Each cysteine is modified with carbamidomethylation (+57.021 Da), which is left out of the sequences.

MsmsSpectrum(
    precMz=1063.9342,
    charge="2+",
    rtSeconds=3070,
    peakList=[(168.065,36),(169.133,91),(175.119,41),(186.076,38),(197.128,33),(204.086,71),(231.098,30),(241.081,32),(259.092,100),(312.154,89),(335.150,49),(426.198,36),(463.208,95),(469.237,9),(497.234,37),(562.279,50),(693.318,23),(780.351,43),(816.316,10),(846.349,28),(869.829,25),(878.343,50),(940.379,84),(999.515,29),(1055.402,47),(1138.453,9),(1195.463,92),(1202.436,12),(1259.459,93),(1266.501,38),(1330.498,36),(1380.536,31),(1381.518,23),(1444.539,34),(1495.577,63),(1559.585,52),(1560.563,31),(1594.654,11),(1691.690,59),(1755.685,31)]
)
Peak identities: 175.12 y1 | 335.15 y2 | 463.21 y3 | 562.28 y4 | 693.32 y5 | 780.35 y6 | 940.38 y7 | 1055.40 y8 | 1202.44 y9 | 1259.46 y10 | 1330.50 y11 | 1444.54 y12 | 1559.59 y13 | 1755.69 y15 | 878.34 y15^2 | 259.09 b2 | 469.24 b4 | 1195.46 y10-CH4SO | 1266.50 y11-CH4SO | 1380.54 y12-CH4SO | 1495.58 y13-CH4SO | 1691.69 y15-CH4SO | 846.35 y15-CH4SO^2 | 869.83 y15-NH3^2 | 241.08 b2-H2O | 231.10 a2 | 169.13 internal PV-CO | 197.13 internal PV | 312.15 internal PVD | 426.20 internal PVDN | 497.23 internal PVDNA
Best hit: EEIPVDNAGM(ox)DCSMVQCR (near certain)
Modifications: oxidation on M10
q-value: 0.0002
From protein: Alpha-2-macroglobulin (DPMN_107739, A0A9D4K7I7)
Precursor neutral mass: 2125.854 Da

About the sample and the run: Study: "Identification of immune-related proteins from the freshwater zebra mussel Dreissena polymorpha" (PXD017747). The sample under study is from Dreissena polymorpha. Protease: trypsin. Acquired on Q Exactive HF.